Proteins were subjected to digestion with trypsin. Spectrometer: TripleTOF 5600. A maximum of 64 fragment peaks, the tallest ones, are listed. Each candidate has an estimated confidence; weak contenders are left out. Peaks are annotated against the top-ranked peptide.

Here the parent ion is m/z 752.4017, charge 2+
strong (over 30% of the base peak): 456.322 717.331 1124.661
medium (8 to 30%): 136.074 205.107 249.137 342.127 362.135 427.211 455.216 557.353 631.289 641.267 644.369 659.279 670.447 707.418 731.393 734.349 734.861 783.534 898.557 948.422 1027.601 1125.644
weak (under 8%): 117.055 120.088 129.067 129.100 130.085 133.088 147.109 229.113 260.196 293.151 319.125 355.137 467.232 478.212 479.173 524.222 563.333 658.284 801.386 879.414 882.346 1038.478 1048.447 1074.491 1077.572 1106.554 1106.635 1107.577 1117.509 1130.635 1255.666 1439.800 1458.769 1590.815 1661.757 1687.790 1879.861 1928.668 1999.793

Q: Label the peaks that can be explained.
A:
  260.20 y(2) +LK
  456.32 y(4) +PV
  670.45 y(6) +LT
  783.53 y(7) +L
  898.56 y(8) +D
  1027.60 y(9) +E
  1124.66 y(10) +P
  644.37 y(11)++ +Y
  130.09 y(1)-NH3
  1106.64 y(10)-H2O
  362.14 b(3)-H2O
  342.13 int PED
  455.22 int PEDL
  136.07 imm Y

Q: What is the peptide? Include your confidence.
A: DTYPEDLLTPVLK
Posterior probability: 99%